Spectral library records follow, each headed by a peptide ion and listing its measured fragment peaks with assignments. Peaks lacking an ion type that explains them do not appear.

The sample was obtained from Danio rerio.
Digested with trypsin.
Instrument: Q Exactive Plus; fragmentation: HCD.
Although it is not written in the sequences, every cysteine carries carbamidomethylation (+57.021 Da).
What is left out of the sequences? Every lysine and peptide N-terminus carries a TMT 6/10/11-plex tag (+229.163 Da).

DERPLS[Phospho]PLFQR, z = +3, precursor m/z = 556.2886
120.080	94	imm F
175.118	163	y1
230.169	77	tag ion
315.672	158	b3^2
345.195	154	b1
420.740	71	b5^2
450.243	46	y3
455.251	561	b6-98^2
474.237	35	b2
523.628	999	p-98^3
560.319	69	b8-98^2
612.845	122	y10-98^2
613.310	42	b3-17
633.851	50	b9-98^2
660.379	327	y5
697.882	39	b10-98^2
939.538	78	y8-98
Conf.: firm

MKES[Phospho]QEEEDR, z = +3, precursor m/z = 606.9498
112.087	20	imm R-17
158.092	14	y1-17
175.118	160	y1
230.169	42	tag ion
290.145	87	y2
419.189	18	y3
424.258	31	b3^2
458.768	41	b4-98^2
522.797	20	b5-98^2
548.230	19	y4
574.289	999	p-98^3
587.318	31	b6-98^2
651.839	29	b7-98^2
680.827	15	y9-98^2
716.361	60	b8-98^2
765.354	17	b8^2
773.871	95	b9-98^2
782.368	60	internal-KES[Phospho]Q
805.326	14	y6
822.857	16	b9^2
Conf.: firm

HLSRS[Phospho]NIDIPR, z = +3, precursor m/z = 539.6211
110.071	101	imm H
112.087	72	imm R-17
175.118	224	y1
230.170	282	tag ion
255.144	136	y2-17
272.171	148	y2
362.225	77	b4^2
367.227	65	b1
385.254	410	y3
396.736	112	b5-98^2
500.281	108	y4
506.960	999	p-98^3
533.615	57	p-18^3
567.813	279	b8-98^2
616.801	140	b8^2
727.407	61	y6
796.431	51	y7-98
Conf.: good

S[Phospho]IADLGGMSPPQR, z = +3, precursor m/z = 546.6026
104.053	458	imm M
175.118	279	y1
230.169	295	tag ion
249.144	130	y4^2
400.228	305	y3
497.281	999	y4
584.313	342	y5
598.337	477	b4-98
696.313	682	b4
772.371	258	y7
825.463	371	b7-98
829.395	208	y8
923.436	385	b7
Conf.: firm